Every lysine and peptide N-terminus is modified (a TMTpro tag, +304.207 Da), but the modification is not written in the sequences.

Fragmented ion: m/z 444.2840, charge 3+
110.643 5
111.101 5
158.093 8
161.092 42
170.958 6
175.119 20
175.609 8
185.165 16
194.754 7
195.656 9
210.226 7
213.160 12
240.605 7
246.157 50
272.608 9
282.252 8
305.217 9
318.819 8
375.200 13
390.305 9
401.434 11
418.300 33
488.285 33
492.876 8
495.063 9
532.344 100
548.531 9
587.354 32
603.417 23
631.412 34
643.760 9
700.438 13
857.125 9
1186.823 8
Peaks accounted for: 175.119 is y1, 246.157 is y2, 375.200 is y3, 488.285 is y4, 587.354 is y5, 700.438 is y6, 418.300 is b1, 532.344 is b2, 631.412 is b3, 158.093 is y1-NH3, 390.305 is a1, 603.417 is a3, 185.165 is int. VL-CO, 213.160 is int. VL, 305.217 is tag ion
Peptide call: INVLVLEAR
Certainty: 0.99
Modifications: only the fixed ones; Molecular formula: C54[13C]7H108N14[15N]2O16; Monoisotopic mass: 1329.8305 Da; Precursor mass error: -0.2 ppm; Source protein: Amine oxidase [flavin-containing] A (Maoa, Q64133); Protein positions: 37-45

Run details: Derived from Mus musculus. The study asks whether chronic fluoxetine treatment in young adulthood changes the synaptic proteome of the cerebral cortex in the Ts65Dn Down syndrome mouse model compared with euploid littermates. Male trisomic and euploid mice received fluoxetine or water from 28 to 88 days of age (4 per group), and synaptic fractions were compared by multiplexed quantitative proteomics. Sample details: strain: Ts65Dn x B6C3F1 offspring; material: cerebral cortex synaptic fraction; extract: Triton-insoluble synaptic fraction. Proteins were proteolysed with trypsin. Analysis was carried out on Orbitrap Fusion.